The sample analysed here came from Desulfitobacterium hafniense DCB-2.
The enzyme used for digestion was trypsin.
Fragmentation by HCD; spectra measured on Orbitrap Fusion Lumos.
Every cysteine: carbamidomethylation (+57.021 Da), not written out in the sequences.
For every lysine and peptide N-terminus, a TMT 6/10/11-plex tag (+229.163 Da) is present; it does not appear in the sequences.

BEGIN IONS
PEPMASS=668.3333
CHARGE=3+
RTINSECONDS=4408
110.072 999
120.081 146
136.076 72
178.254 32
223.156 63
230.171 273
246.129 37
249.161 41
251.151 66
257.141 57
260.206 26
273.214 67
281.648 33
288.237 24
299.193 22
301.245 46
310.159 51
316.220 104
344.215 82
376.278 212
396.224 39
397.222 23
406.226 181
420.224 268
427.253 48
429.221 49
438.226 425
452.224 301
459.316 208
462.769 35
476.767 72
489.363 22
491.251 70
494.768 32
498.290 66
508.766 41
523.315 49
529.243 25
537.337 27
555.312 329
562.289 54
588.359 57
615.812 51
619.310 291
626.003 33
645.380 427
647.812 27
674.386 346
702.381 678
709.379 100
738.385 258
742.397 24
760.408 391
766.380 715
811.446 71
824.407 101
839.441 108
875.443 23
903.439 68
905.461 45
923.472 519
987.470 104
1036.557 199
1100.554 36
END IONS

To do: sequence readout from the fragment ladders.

A neutral mass of 2001.978 Da follows from the precursor at m/z 668.3333 with charge 3+.

y series | from C-terminus | start H2O + H+ (19.018):
y1 376.278: +357.260 = K(+229.16)
y2 523.315: +147.037 = M(+15.99)
y ion 709.379: +186.064 = a gap that fits W, or A + D, or E + G (order open)
y ion 824.407: +115.028 = D
y ion 987.470: +163.063 = Y
y ion 1100.554: +113.084 = L/I
Beyond the last y ion, up to the whole peptide (MH+): 902.43 = a stretch of undetermined residues

b-ion ladder, read starting at the N-terminus, from a single proton (1.007):
b1 344.215: +343.208 = N with the terminal +229.16
b2 491.251: +147.036 = M(+15.99)
b3 562.289: +71.038 = A
b4 619.310: +57.021 = G
b5 766.380: +147.070 = F
b6 903.439: +137.059 = H

Reading, N- to C-terminus: NM(ox)AGFHLYD<gap 186.064>M(ox)K (unresolved stretches are given as masses). Mass does not tell L from I, so L stands for either.

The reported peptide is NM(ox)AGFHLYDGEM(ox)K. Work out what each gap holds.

186.064 = GE (calculated 186.064)
Peptide mass: 2001.969 Da (calculated).

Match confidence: 0.99
Marked peaks: {"y1 +K": 376.278, "y2 +M(ox)": 523.315, "y4 +GE": 709.379, "y5 +D": 824.407, "y6 +Y": 987.470, "y7 +L": 1100.554, "b1 +N": 344.215, "b2 +M(ox)": 491.251, "b3 +A": 562.289, "b4 +G": 619.310, "b5 +F": 766.380, "b6 +H": 903.439, "b6 2+": 452.224, "b7 2+ +L": 508.766, "b9 2+ +YD": 647.812, "y2-CH4SO": 459.316, "y3-CH4SO": 588.359, "y4-CH4SO": 645.380, "y5-CH4SO": 760.408, "y6-CH4SO": 923.472, "y7-CH4SO": 1036.557, "b2-CH4SO": 427.253, "b3-CH4SO": 498.290, "b4-CH4SO": 555.312, "b5-CH4SO": 702.381, "b6-CH4SO": 839.441, "a1": 316.220, "a5": 738.385, "a6": 875.443, "internal HLYD": 529.243, "immonium H": 110.072, "immonium F": 120.081, "immonium Y": 136.076, "intact tag": 230.171}